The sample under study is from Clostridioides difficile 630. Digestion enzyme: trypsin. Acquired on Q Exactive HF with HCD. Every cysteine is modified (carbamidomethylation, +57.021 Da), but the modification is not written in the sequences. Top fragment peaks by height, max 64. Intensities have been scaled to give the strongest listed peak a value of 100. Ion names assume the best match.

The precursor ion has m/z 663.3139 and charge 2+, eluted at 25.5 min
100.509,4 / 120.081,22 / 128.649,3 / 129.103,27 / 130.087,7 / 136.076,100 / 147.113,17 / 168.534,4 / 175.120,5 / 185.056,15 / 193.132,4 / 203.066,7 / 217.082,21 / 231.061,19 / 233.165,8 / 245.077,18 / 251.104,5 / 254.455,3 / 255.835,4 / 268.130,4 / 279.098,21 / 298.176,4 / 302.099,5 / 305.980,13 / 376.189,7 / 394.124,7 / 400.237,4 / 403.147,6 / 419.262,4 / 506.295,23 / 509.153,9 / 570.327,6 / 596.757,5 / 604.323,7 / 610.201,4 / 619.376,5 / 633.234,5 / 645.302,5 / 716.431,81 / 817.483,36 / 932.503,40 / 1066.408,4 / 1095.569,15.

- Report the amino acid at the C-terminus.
  Lysine, K.

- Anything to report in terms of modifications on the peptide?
  No modification to report.

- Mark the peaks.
  136.076 (imm. Y); 716.431 (y7); 932.503 (y9); 817.483 (y8); 129.103 (y1-H2O); 506.295 (y5); 217.082 (int DT); 279.098 (int DY); 231.061 (b2); 147.113 (y1); 1095.569 (y10); 509.153 (b4); 130.087 (y1-NH3); 394.124 (b3); 203.066 (a2); 570.327 (int PISSGK); 251.104 (int DY-CO); 619.376 (y6); 298.176 (int PIS); 610.201 (b5); 419.262 (y4); 400.237 (y8-H2O²⁺)

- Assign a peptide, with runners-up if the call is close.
  DDYDTPISSGKK (confidence 99%)

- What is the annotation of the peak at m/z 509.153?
  m/z 509.153 represents b4, namely the first 4 residues (DDYD), charge 1+.